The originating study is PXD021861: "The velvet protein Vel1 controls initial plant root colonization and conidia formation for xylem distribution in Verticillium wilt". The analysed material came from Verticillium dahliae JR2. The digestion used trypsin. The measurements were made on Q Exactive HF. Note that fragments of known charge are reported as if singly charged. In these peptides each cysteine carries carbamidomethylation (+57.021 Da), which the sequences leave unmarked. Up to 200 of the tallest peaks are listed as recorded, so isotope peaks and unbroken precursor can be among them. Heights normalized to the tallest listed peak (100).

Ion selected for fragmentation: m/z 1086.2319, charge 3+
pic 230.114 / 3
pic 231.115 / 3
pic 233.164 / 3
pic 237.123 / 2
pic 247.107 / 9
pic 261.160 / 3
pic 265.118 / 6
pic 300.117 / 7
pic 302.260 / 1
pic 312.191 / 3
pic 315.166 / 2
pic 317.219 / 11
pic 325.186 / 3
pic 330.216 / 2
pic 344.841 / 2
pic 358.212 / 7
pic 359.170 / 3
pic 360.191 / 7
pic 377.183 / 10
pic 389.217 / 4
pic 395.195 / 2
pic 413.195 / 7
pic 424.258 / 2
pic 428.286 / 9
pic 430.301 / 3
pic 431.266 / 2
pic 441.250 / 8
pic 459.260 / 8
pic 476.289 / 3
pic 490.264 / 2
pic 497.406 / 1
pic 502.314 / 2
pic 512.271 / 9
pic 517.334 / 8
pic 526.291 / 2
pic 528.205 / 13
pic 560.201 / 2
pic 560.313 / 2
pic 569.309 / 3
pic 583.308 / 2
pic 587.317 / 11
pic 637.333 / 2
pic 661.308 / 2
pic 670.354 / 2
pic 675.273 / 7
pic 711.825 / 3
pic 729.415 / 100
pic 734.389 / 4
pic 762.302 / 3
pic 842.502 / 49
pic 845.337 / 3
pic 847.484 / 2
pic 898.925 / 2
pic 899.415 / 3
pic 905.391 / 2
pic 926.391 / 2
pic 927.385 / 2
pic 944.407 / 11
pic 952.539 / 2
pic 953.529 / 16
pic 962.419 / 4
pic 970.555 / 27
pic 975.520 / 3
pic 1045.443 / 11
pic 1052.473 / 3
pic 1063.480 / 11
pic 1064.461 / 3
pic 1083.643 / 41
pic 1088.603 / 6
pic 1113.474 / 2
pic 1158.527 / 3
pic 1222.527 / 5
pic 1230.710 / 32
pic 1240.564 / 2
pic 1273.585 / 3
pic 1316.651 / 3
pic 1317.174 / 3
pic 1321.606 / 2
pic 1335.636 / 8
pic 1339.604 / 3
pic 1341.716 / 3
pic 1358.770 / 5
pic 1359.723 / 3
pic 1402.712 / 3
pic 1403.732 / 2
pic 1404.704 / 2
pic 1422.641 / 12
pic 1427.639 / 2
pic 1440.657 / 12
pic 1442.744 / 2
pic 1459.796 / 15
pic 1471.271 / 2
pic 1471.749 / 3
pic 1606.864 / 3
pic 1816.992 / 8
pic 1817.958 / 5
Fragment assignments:
230.114: int. TQ
233.164: int. LF-28
237.123: a2
247.107: b2-18
261.160: int. LF
265.118: b2
300.117: int. PDS
312.191: int. TIP
317.219: y3
358.212: int. PLF
359.170: int. FTQ-18
360.191: b3-18
377.183: int. FTQ
389.217: int. QFL
430.301: y4
459.260: int. TPLF
490.264: int. LFTQ
512.271: int. PDSLV
517.334: y5
528.205: int. PSNND
583.308: int. PDSLVA
587.317: int. PLFTQ
675.273: int. PSNNDF
729.415: y7
734.389: int. PLFTQF
842.502: y8
905.391: b8
952.539: y9-18
953.529: y9-17
970.555: y9
1052.473: b9
1083.643: y10
1222.527: b11-18
1230.710: y11
1240.564: b11
1321.606: b12-18
1339.604: b12
1341.716: y12-17
1358.770: y12
1422.641: b13-18
1440.657: b13
1459.796: y13
1606.864: y14
1816.992: y16
Top candidate: YTIPSNNDFSTVTPLFTQFLQLPDSLVAK
Certainty: high, 99%
Chemical formula: C151H230N34O46; Calculated monoisotopic mass: 3255.6703 Da; Error: +1.1 ppm; Matched intensity: 73%; Bonds covered: 17 of 28; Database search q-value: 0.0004; Taxon: Verticillium dahliae; Neutral mass: 3255.674 Da; Order not fixed by the main ion series: Y1-T2, I3-D8, S10-T11, P14-L15, P23-D24, V27-K29